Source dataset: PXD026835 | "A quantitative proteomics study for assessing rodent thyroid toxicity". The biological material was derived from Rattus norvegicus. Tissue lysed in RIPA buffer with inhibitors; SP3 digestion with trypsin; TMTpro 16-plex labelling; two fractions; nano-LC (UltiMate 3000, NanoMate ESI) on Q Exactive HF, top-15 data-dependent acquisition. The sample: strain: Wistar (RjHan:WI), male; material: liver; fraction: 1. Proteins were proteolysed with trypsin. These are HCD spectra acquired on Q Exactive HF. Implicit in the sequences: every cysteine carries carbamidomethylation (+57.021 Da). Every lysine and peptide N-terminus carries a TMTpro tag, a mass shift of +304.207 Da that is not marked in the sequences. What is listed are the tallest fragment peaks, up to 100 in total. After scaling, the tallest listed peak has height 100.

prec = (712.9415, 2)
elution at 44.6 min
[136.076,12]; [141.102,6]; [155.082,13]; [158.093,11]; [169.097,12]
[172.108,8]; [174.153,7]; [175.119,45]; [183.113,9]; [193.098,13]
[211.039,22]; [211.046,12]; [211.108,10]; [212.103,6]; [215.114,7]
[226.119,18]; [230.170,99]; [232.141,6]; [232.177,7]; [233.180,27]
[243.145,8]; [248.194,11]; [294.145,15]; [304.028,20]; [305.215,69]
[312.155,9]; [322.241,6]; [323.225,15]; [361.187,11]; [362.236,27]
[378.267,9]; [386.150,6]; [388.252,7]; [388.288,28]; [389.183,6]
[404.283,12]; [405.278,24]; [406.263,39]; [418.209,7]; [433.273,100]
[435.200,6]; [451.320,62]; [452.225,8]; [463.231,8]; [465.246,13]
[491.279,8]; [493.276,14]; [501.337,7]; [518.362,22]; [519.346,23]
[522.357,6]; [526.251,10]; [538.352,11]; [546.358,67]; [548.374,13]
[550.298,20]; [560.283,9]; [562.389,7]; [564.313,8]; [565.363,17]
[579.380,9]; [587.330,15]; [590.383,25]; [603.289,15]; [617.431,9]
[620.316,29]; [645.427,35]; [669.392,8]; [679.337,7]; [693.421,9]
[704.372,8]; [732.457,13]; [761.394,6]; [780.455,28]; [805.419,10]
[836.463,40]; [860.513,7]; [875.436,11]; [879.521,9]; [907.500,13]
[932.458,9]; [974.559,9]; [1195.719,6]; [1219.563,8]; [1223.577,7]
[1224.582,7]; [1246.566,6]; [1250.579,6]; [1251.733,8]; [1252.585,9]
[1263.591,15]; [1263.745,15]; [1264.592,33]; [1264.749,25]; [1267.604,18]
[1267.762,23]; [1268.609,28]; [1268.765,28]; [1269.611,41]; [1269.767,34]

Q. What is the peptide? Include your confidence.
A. QLVSQNK, 99%

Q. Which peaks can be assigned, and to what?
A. 451.320 y1, 565.363 y2, 693.421 y3, 780.455 y4, 879.521 y5, 433.273 b1, 546.358 b2, 645.427 b3, 732.457 b4, 860.513 b5, 974.559 b6, 405.278 a1, 518.362 a2, 617.431 a3, 305.215 cleaved tag

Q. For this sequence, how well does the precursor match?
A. By calculation the m/z is 712.9395, which means an error of +2.8 ppm.

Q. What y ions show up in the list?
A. y1, y2, y3, y4 and y5.

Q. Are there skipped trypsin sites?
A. There are none.